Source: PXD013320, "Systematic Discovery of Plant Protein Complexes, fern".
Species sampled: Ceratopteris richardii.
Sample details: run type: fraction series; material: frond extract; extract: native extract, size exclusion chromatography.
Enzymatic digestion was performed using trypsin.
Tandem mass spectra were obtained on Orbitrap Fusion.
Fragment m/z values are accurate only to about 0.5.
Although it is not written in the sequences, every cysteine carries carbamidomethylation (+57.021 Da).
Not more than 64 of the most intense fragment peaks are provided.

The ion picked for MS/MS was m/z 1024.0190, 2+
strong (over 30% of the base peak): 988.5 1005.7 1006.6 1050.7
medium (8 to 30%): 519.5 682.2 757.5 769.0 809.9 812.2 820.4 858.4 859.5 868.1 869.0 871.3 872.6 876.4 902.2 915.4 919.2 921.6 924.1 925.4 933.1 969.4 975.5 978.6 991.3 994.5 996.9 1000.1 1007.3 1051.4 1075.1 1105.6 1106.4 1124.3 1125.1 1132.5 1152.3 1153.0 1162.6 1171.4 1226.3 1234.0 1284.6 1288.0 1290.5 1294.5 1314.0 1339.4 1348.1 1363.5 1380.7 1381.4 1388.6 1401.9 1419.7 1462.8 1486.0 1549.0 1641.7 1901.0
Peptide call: SLIANEEQGNGNTSLLTGTK
Reliability: 99%
Calculated mass: 2046.0229 Da; Bond coverage: 9 of 19; Taxon: Ceratopteris richardii
Fragment annotation:
* 820.4 = y8+
* 1419.7 = y14+
* 925.4 = b9-NH3+
* 991.3 = y10+
* 1105.6 = y11+
* 1641.7 = b16+
* 519.5 = y5+
* 1162.6 = y12+
* 1290.5 = y13+
* 757.5 = b7+
* 1901.0 = b19+
* 924.1 = y18++ or b9-H2O+
* 868.1 = b8-NH3+